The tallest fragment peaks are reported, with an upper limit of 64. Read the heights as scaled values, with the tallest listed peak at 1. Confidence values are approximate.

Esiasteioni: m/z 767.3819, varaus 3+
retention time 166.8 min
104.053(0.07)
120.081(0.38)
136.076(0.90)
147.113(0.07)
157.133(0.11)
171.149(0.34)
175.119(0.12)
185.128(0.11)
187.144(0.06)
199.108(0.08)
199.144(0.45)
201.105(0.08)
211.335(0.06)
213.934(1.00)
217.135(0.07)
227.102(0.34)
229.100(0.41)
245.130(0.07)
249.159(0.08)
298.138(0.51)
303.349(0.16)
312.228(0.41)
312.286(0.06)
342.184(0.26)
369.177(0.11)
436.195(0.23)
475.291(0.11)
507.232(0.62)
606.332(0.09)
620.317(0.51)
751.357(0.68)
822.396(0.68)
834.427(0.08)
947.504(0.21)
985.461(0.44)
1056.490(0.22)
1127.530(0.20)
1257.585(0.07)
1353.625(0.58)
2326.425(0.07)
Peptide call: VVLYMPMIPEAAYAMLAC[+57.0215]TR
Posterior probability: 0.99
Calculated monoisotopic mass: 2299.1237 Da | Error: +0.1 ppm | Explained intensity: 82%
What each peak is: imm(Y) (136.076), y7 (822.396), y6 (751.357), y4 (507.232), y12 (1353.625), PEA internal (298.138), y5 (620.317), b2 (199.144), y8 (985.461), b3 (312.228), MP internal (229.100), PE internal (227.102), a2 (171.149), PMI internal (342.184), y3 (436.195), y9 (1056.490), b8 (947.504), y10 (1127.530), y1 (175.119), b4 (475.291), LA internal (185.128), LA-28 internal (157.133), PEAA internal (369.177), b5 (606.332), b7 (834.427), MP-28 internal (201.105), PE-28 internal (199.108), imm(M) (104.053), MI internal (245.130), MI-28 internal (217.135)

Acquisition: Experimental condition: organism: microbial mat metagenome (Epsilon- and Gammaproteobacteria); material: filamentous microbial biofilm; setting: shallow-water marine gas vent, about 3 m depth; extract: total protein, Laemmli buffer and urea, in-gel trypsin digest; method: label-free nanoLC-MS/MS, C18, Q Exactive HF, data-dependent acquisition. enzyme=trypsin.